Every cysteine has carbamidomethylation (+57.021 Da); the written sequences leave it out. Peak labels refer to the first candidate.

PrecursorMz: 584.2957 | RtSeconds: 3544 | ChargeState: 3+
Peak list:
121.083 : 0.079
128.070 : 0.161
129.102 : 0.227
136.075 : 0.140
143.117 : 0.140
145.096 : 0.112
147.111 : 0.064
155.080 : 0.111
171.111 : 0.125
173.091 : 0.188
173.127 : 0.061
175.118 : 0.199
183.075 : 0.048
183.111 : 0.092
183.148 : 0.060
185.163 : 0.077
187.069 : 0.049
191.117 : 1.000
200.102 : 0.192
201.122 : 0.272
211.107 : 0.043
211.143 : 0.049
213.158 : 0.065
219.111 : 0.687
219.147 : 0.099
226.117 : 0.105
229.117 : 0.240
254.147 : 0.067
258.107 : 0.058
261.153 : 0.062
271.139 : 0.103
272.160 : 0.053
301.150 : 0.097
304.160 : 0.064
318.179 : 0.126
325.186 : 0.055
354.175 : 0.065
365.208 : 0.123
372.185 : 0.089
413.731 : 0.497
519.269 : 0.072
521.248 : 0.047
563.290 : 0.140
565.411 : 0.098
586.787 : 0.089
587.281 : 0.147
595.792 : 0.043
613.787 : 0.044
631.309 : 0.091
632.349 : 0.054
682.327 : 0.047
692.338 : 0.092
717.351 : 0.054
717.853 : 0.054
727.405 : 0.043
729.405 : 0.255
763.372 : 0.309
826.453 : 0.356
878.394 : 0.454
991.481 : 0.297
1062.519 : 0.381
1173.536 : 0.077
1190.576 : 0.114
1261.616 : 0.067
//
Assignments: int. VA-CO at 143.117, int. AT-CO at 145.096, int. AT-H2O at 155.080, int. VA at 171.111, int. AT at 173.091, y1 at 175.118, int. DA at 187.069, a2 at 191.117, int. AQ at 200.102, int. LD-CO at 201.122, b2 at 219.111, int. LD at 229.117, int. VAT-H2O at 254.147, int. AQA at 271.139, int. VAT at 272.160, int. TAQ at 301.150, y2 at 304.160, b3 at 318.179, int. ATAQ at 372.185, y4 at 563.290, y10-H2O^2 at 586.787, y10-NH3^2 at 587.281, y10^2 at 595.792, y11^2 at 631.309, y5 at 692.338, y13^2 at 717.351, y13^2+i at 717.853, y6 at 763.372, y7 at 878.394, y8 at 991.481, y9 at 1062.519, y10 at 1190.576, y11 at 1261.616
Best hit: AFVATAQALDAEMKER (confidence 0.99)
Mass error: -3.8 ppm; Matched intensity: 65%; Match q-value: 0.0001; Species: Nitrospira moscoviensis; Measured neutral mass: 1749.865 Da; Residues the ladder does not order: A1-F2, A4-T5, M13-K14

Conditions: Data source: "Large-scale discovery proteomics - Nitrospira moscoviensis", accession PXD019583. Taxonomy: Nitrospira moscoviensis. Recorded for this sample: run type: fraction series; strain: M-1; genome: NZ_CP011801.1; material: cells; medium: NOB mineral salts medium with nitrite; setting: membrane bioreactor, steady state; extract: soluble protein fraction, high pH reversed-phase fractionated; fraction: high pH fraction 4. Proteolysis was carried out with trypsin. Instrument used: Q Exactive.